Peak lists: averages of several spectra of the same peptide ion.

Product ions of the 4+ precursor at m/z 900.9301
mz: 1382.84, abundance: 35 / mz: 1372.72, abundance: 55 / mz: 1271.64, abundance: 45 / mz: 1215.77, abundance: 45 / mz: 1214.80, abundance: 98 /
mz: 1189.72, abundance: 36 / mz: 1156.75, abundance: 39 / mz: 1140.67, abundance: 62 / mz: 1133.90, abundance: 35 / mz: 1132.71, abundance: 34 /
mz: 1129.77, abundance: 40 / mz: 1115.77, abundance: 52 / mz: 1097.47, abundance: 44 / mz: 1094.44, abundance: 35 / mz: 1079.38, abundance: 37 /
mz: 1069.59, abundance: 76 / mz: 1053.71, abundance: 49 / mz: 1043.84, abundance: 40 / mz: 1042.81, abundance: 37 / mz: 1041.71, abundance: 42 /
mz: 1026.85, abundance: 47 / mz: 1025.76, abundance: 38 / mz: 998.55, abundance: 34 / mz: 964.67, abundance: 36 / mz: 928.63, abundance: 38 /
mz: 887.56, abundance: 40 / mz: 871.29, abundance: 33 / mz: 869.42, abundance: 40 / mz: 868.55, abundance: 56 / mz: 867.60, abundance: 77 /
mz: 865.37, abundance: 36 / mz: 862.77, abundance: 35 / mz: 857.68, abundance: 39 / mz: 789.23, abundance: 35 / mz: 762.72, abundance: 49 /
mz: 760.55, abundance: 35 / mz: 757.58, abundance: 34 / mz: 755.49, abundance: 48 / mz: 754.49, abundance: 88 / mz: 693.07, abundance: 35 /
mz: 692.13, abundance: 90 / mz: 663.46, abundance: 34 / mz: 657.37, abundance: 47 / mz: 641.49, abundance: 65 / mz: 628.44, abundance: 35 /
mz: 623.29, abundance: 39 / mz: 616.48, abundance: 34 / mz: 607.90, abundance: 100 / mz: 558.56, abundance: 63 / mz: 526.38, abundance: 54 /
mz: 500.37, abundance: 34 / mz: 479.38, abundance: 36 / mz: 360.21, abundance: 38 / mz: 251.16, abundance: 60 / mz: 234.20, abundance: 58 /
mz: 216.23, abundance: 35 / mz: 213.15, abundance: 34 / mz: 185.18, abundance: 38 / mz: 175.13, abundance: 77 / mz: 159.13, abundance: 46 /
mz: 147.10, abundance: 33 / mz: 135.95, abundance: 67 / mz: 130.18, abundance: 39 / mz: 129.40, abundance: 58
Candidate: IHDLIGIHTDVPAPDM[Oxidation]GTNSQTMAW[Oxidation]ILDEYSK
Conf.: likely
Not ruled out: IHDLIGIHTDVPAPDM[Oxidation]GTNSQTM[Oxidation]AWILDEYSK [long shot]
The doubt is over which residue is modified.
From protein: Glutamate dehydrogenase (GDH1, Q43260); Protein positions: 128-159; Taxon: Zea mays
Matched peaks under the best match:
- 147.10: y1
- 234.20: y2
- 251.16: b2
- 479.38: b4
- 526.38: y4
- 558.56: b10^2
- 641.49: y5
- 692.13: b13^2
- 754.49: y6
- 755.49: y6+i
- 762.72: b7
- 867.60: y7
- 1069.59: y8
- 1115.77: b10
- 1140.67: y9
- 1214.80: b11
- 1215.77: b11+i
- 1271.64: y10
- 1372.72: y11
- 1382.84: b13

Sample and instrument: Taxonomy: Zea mays. Fragmentation = HCD. The fragment scans are low resolution (about ±0.5 m/z).